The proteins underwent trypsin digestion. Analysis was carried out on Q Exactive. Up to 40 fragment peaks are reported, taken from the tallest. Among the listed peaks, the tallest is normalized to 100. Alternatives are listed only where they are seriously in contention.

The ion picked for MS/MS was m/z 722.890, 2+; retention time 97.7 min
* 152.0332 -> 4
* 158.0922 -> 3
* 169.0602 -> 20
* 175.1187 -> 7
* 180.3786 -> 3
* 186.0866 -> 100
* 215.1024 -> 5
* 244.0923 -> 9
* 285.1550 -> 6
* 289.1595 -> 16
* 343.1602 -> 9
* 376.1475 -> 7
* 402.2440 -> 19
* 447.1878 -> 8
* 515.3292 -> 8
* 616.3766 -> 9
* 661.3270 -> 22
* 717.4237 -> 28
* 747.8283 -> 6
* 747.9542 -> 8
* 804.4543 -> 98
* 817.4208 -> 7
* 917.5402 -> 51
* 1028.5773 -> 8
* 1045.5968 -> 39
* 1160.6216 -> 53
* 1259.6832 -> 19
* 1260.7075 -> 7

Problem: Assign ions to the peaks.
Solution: 158.0922 = a2, 169.0602 = b2-NH3, 175.1187 = y1, 186.0866 = b2, 215.1024 = internal VD, 244.0923 = internal DQ, 285.1550 = b3, 289.1595 = y2, 343.1602 = internal QVD, 402.2440 = y3, 515.3292 = y4, 616.3766 = y5, 717.4237 = y6, 804.4543 = y7, 917.5402 = y8, 1028.5773 = y9-NH3, 1045.5968 = y9, 1160.6216 = y10, 1259.6832 = y11

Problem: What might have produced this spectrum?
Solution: {"GQVDQLSTTIINR": "99%"}

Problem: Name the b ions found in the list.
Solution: b2 and b3.

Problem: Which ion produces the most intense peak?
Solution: The peak at m/z 186.0866 belongs to b2, i.e. the first 2 residues (GQ), charge 1+.

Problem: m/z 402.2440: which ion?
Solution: m/z 402.2440: y3, the last 3 residues (INR), charge 1+.